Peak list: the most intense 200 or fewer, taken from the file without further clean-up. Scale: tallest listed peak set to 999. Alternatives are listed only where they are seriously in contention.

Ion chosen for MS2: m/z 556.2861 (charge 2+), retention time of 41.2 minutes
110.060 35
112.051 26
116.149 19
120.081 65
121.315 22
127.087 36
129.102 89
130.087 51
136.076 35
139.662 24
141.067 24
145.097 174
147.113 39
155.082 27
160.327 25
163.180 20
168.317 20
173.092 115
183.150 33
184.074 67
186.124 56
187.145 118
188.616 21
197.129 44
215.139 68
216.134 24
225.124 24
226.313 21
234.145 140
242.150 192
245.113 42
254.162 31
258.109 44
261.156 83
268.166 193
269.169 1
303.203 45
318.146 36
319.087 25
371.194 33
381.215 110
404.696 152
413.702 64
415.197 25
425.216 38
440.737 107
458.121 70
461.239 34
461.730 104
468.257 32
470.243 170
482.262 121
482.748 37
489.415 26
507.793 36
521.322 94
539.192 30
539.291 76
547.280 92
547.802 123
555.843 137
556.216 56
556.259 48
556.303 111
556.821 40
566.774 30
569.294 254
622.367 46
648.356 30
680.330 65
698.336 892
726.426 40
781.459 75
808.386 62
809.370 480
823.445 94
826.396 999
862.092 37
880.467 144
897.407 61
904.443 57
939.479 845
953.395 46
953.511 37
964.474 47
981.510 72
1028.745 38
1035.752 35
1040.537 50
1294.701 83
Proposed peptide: ATLQESTFSK
Certainty: 99%
Mods: none | Elemental formula: C48H78N12O18 | Precursor mass error: +1.7 ppm | Backbone bonds with an ion: 9 of 9 | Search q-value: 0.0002 | From protein: E3 ISG15--protein ligase HERC5 (HERC5, Q9UII4) | Protein positions: 532-541 | Organism: Homo sapiens | Measured neutral mass: 1110.558 Da
Fragment assignments: 120.081 imm F, 129.102 y1-H2O, 130.087 y1-NH3, 145.097 a2, 147.113 y1, 155.082 b2-H2O, 173.092 b2, 187.145 int. TL-CO, 197.129 int. TL-H2O, 215.139 int. TL, 216.134 y2-H2O, 234.145 y2, 242.150 int. LQ, 258.109 int. QE, 268.166 b3-H2O, 269.169 b3-H2O iso1, 371.194 int. LQE, 381.215 y3, 404.696 y7-H2O++, 413.702 y7++, 461.239 y8-H2O++, 461.730 y8-NH3++, 470.243 y8++, 482.262 y4, 547.280 precursor-H2O++, 569.294 y5, 680.330 y6-H2O, 698.336 y6, 808.386 y7-H2O, 809.370 y7-NH3, 826.396 y7, 939.479 y8, 1040.537 y9
Likely also present: RPPAVTSNGTL [z=2] - 254.162 b2, 521.322 b5, 622.367 b6, 823.445 b8, 880.467 b9, 981.510 b10

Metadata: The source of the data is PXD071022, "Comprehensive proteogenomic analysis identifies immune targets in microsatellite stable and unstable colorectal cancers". The sample originates from Homo sapiens. Sample preparation did not include digestion with a protease. What were the spectra measured on? Orbitrap Ascend.